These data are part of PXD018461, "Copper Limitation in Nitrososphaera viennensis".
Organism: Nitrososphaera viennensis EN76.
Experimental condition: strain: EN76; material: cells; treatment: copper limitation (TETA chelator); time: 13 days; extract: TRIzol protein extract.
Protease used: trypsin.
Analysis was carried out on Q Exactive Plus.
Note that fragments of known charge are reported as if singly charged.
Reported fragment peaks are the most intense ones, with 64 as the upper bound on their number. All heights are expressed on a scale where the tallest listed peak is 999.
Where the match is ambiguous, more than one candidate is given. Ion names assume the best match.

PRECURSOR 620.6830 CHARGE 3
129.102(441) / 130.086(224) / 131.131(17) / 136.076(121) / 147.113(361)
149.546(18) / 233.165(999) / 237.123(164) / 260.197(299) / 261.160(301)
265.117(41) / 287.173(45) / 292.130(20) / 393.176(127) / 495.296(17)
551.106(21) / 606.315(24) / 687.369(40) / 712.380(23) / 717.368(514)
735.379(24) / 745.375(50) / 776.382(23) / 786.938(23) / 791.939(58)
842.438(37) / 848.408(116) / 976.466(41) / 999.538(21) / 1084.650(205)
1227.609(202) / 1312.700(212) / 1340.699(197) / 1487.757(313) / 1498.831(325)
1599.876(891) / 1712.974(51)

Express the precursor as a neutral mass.
Computed: 1859.027 Da. Method: (m/z − 1.00728) × 3.

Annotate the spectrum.
147.113 is y1, 260.197 is y2, 1084.650 is y9, 1498.831 is y13, 1599.876 is y14, 1712.974 is y15, 261.160 is b2, 776.382 is b7, 687.369 is b12^2, 1487.757 is b13, 129.102 is y1-18, 130.086 is y1-17, 791.939 is y14-17^2, 735.379 is b13-18^2, 233.165 is a2, 287.173 is internal-TGK

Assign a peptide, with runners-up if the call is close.
FLTGKNDDRLVNNIIK (prob. 0.99)